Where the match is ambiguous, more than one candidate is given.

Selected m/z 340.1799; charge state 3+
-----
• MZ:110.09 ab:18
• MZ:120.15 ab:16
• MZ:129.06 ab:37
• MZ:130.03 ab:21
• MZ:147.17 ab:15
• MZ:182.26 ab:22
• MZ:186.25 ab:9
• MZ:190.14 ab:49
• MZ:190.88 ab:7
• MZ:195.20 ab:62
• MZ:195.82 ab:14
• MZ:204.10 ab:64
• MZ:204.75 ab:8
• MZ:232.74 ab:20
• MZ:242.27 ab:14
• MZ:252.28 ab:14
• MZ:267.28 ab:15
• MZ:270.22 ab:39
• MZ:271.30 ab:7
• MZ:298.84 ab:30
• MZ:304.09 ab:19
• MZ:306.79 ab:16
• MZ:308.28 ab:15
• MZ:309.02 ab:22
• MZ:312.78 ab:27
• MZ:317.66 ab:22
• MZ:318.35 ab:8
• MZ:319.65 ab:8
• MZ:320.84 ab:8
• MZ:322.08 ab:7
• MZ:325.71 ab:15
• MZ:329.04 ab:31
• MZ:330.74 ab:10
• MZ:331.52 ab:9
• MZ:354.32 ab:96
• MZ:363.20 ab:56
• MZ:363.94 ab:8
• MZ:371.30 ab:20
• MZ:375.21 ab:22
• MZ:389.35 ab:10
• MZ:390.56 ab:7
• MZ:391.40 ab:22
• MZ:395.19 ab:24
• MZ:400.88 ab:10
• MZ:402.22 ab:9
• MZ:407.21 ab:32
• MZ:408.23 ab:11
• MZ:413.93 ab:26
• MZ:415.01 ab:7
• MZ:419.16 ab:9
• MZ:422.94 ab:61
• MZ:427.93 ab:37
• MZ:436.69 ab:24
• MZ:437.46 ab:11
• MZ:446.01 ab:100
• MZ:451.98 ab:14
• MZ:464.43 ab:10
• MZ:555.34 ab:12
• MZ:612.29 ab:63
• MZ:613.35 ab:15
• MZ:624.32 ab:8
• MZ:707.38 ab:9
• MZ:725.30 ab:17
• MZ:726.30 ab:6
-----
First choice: RLHGC[+57.0215]TFK (confidence 99%)
Elemental formula: C44H71N15O11S
Order not shown by the fragments: R1-L2
Matched peaks: 147.17: y1; 395.19: y3; 555.34: y4; 612.29: y5; 306.79: y5^2; 375.21: y6^2; 270.22: b2; 407.21: b3; 204.10: b3^2; 464.43: b4; 232.74: b4^2; 624.32: b5; 312.78: b5^2; 725.30: b6; 363.20: b6^2; 436.69: b7^2; 354.32: b6-H2O^2; 427.93: b7-H2O^2; 242.27: a2; 129.06: a1 or y1-H2O; 110.09: Imm-H; 120.15: Imm-F; 408.23: b3 iso1; 613.35: y5 iso1; 726.30: b6 iso1

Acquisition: Species sampled: Oryza sativa. Experimental condition: material: undifferentiated cultured cells; extract: tryptic digest. enzyme=trypsin. The mass spectrometer was LTQ Orbitrap. Expect fragment mass errors of up to 0.5 m/z.